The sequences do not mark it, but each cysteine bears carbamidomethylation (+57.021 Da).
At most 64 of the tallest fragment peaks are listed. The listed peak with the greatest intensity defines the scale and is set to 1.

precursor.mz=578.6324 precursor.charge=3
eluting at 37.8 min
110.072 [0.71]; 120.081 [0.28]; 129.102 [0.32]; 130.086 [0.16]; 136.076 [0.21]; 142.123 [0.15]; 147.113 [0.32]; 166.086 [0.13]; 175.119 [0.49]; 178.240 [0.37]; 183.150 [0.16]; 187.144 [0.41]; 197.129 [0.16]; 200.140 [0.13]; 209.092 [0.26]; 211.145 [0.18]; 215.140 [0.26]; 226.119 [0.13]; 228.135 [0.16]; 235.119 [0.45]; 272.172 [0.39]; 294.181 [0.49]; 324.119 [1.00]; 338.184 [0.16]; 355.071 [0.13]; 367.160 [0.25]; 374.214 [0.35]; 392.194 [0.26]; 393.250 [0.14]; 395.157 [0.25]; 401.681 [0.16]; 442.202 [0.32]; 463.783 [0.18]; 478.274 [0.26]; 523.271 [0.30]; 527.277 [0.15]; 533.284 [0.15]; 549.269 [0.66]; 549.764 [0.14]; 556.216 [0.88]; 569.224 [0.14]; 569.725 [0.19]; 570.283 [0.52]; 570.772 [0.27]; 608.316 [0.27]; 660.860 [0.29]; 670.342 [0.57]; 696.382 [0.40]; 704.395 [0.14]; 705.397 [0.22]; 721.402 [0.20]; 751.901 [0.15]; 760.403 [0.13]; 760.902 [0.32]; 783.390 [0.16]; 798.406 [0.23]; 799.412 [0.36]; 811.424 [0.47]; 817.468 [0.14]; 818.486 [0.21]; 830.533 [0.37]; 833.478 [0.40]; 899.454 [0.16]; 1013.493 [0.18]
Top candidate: HPPIYLNTQFNHPR
Confidence in the match: almost certain
Other possibilities: -
Modified residues: none
Calculated monoisotopic mass: 1732.8798 Da
Precursor error: -2.5 ppm
Intensity explained: 24%
Backbone bonds with an ion: 9 of 13
Precursor neutral mass: 1732.875 Da
Fragment annotation:
ion	m/z
y1+	175.119
y2+	272.172
y4+	523.271
y5+	670.342
y6+	798.406
y7+	899.454
y8+	1013.493
b2+	235.119
b5+	608.316
b6+	721.402
imm(H)	110.072
imm(F)	120.081
imm(Y)	136.076

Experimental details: Source species: Moorella thermoacetica ATCC 39073. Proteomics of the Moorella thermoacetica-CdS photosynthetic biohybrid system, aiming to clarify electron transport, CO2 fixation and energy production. Sample details: strain: ATCC 39073. Protein cleavage by trypsin. Fragmentation by HCD; spectra measured on Orbitrap Fusion Lumos.